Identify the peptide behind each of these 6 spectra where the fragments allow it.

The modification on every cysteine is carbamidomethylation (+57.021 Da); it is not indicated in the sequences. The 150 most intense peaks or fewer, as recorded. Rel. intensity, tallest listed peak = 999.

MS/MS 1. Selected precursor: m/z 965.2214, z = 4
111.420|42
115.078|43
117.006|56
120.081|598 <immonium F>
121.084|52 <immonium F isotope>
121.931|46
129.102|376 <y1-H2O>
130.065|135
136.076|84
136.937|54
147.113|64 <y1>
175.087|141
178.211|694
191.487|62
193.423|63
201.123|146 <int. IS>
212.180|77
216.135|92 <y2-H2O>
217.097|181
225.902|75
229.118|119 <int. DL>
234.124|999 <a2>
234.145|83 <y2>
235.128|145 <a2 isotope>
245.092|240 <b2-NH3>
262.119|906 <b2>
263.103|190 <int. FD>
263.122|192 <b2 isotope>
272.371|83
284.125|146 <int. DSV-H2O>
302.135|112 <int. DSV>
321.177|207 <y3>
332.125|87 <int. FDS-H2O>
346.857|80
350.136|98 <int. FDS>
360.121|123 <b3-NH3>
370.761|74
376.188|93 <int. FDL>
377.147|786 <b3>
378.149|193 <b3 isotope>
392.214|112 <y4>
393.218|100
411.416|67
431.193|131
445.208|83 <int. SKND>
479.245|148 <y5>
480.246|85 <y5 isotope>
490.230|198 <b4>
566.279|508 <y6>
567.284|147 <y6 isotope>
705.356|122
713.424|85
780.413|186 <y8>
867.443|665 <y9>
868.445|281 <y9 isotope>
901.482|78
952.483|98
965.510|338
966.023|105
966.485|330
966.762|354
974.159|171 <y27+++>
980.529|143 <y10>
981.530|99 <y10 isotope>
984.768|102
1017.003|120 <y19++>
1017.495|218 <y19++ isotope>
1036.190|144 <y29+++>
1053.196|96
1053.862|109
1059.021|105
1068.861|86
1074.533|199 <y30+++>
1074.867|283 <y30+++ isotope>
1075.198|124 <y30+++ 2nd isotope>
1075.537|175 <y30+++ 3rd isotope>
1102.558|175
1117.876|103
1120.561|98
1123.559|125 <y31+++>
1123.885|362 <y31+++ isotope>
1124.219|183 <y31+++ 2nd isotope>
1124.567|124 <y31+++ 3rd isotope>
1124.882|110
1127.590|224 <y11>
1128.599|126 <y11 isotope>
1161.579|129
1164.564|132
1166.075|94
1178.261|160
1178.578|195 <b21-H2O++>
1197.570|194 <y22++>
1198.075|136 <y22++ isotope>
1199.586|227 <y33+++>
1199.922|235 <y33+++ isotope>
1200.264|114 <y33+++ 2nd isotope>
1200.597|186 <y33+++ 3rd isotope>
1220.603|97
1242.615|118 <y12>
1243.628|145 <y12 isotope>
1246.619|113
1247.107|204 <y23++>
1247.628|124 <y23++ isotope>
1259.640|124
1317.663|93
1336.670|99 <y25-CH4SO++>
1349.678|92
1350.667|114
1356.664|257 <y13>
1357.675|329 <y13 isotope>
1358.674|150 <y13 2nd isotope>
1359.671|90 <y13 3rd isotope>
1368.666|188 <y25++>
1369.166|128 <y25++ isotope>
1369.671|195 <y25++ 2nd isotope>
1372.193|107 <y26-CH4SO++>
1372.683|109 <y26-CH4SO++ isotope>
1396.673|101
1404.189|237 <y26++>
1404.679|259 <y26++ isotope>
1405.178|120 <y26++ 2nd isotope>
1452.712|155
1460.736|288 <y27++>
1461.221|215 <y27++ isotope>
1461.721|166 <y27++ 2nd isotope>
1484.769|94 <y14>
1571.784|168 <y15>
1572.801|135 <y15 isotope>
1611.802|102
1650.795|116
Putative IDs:
#1 NFDLFDSVIADKVN[+0.9840]VM[+15.9949]GQFESKNDFISTLSSASSK, toss-up, 55%
#2 NFDLFDSVIADKVNVM[+15.9949]GQFESKNDFISTLSSASSK as its M+1 isotope, long shot, 25%
#3 NFDLFDSVIADKVNVM[+15.9949]GQ[+0.9840]FESKNDFISTLSSASSK, long shot, 15%

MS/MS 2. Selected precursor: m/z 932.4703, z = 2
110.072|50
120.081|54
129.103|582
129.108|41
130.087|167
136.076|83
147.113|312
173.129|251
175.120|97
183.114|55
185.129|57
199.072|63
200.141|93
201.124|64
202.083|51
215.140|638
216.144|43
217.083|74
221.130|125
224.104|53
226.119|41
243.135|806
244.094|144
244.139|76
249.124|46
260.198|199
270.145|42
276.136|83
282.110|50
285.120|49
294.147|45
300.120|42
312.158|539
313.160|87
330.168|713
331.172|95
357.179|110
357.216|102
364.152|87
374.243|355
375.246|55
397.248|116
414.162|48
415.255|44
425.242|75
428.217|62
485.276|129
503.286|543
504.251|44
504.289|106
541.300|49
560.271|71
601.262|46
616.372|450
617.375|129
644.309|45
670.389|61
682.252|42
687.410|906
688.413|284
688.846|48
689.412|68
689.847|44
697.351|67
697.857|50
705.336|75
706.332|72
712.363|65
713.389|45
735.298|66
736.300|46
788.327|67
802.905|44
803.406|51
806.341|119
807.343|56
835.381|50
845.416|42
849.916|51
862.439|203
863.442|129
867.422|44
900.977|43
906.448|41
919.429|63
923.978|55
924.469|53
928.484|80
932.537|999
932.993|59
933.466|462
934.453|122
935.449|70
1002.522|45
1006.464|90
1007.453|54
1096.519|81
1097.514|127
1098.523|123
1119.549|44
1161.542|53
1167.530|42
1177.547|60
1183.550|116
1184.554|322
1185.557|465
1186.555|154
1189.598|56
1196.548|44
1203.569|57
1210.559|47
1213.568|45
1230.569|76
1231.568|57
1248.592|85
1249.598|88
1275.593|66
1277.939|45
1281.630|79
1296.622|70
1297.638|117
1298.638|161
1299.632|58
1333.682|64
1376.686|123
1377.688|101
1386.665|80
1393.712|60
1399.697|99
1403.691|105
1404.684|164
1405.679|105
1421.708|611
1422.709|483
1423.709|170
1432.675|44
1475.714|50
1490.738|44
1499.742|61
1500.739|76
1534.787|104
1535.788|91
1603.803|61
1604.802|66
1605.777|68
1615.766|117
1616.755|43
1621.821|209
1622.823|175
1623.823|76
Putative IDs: unidentified

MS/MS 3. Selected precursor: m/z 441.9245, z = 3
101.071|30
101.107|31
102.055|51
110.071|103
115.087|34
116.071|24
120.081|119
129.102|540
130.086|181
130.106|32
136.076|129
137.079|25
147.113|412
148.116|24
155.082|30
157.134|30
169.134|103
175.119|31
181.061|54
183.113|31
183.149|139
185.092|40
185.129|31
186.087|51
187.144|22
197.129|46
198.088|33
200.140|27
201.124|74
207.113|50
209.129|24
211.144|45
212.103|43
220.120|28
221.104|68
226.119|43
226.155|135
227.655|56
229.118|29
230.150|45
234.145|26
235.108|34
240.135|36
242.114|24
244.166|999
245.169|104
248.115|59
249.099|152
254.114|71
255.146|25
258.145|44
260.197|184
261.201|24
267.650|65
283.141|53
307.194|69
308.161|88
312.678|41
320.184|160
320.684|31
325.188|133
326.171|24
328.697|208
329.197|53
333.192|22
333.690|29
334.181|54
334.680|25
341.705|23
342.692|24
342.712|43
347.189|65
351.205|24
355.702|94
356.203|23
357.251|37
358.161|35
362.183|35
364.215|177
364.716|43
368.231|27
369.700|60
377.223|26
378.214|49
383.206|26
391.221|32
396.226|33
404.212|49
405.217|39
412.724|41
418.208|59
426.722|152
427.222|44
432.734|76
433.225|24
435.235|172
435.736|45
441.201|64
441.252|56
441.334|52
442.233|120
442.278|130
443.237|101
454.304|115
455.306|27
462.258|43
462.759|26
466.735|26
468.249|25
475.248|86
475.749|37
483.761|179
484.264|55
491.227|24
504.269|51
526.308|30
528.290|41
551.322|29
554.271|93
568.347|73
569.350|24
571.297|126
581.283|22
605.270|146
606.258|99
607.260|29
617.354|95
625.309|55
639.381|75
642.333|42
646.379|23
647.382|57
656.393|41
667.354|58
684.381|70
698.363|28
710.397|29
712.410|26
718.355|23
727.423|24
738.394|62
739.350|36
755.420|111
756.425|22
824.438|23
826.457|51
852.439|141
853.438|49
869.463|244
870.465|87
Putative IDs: unassigned

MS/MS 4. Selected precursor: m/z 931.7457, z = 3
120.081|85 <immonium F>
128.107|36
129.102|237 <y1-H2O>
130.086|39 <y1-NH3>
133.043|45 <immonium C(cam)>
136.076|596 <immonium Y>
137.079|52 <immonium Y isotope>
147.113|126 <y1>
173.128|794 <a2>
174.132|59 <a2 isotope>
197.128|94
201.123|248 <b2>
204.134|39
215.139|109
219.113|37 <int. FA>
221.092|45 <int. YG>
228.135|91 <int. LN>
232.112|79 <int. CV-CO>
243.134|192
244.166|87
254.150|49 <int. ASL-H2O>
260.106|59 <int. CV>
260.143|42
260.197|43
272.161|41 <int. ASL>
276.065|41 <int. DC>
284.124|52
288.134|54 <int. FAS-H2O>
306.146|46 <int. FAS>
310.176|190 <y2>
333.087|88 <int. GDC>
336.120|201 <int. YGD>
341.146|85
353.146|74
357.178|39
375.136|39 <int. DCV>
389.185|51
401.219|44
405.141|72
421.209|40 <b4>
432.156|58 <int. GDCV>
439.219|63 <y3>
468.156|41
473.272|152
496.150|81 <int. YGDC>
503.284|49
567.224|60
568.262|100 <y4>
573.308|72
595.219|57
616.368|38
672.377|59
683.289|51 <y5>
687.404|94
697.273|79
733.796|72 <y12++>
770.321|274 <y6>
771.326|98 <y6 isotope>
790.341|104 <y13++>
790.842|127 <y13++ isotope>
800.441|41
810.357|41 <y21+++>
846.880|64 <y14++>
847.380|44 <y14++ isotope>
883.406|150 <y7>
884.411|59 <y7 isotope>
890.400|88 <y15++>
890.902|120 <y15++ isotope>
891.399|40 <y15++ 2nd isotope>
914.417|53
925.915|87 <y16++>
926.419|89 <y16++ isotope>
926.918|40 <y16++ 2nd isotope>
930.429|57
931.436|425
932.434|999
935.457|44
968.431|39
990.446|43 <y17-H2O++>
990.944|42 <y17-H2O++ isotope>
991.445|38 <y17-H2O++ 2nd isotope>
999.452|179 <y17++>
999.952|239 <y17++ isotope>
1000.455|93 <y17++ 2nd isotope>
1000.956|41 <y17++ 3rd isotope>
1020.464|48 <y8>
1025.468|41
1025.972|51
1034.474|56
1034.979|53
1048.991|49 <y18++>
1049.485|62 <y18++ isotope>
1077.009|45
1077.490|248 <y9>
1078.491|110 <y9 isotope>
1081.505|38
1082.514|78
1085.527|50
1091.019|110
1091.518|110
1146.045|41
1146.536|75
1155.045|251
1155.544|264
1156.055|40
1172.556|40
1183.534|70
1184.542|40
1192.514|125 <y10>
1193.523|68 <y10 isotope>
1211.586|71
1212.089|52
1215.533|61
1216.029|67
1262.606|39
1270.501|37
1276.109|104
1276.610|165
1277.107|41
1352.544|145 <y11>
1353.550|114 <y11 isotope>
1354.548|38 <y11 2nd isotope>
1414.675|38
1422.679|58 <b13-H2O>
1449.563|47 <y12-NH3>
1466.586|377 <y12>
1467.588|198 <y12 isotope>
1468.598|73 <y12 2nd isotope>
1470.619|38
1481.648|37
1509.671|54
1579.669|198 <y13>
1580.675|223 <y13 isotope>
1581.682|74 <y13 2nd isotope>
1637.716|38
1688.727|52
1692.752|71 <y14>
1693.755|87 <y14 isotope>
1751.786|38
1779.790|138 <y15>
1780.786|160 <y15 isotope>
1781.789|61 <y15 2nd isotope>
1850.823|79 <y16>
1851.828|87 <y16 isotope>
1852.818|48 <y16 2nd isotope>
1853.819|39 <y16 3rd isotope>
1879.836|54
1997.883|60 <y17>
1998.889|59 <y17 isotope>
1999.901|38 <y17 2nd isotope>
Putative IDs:
#1 SIYGDCVFASLLNCDGHISDEEYK as its M+1 isotope, near certain, 99%
Modifications: only the fixed ones; Elemental formula: C120H178N30O43S2; Backbone bonds with an ion: 21 of 23

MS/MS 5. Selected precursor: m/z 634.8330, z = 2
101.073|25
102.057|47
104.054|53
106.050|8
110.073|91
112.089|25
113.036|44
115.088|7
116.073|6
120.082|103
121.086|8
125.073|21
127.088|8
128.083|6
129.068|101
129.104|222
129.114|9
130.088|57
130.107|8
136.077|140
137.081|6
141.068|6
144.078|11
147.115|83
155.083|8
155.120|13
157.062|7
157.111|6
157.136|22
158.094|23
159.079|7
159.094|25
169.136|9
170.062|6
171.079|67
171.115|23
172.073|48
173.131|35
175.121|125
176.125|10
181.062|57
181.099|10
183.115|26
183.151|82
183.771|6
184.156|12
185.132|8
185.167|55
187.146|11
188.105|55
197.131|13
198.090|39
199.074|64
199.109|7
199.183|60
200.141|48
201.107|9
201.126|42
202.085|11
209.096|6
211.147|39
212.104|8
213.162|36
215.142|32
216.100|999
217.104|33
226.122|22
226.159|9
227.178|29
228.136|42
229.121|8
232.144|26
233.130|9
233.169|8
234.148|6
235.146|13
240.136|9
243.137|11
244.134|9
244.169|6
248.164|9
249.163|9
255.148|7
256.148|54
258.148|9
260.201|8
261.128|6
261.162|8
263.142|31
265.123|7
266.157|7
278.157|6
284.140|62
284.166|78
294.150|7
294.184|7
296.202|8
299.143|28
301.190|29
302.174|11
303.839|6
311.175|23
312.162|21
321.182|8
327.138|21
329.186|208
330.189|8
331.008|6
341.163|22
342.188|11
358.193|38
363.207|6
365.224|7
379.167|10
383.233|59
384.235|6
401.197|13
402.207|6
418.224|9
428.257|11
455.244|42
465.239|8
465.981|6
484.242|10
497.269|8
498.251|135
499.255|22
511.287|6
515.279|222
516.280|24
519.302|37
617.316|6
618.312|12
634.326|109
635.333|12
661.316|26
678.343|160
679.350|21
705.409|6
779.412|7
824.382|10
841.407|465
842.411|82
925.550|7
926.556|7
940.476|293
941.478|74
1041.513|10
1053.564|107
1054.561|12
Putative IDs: no reliable match

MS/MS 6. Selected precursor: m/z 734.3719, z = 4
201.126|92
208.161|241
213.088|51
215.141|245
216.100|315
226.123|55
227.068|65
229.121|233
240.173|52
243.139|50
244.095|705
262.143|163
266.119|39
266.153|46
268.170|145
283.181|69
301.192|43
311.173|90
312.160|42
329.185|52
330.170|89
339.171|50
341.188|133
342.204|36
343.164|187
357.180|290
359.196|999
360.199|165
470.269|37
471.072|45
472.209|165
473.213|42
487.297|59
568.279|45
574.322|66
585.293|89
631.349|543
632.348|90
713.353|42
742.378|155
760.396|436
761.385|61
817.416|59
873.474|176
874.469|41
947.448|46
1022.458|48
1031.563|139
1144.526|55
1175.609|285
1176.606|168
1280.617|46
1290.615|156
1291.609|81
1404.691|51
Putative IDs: unknown

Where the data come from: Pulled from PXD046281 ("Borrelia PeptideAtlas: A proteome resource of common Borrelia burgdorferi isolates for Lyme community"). Taxon: Borreliella burgdorferi. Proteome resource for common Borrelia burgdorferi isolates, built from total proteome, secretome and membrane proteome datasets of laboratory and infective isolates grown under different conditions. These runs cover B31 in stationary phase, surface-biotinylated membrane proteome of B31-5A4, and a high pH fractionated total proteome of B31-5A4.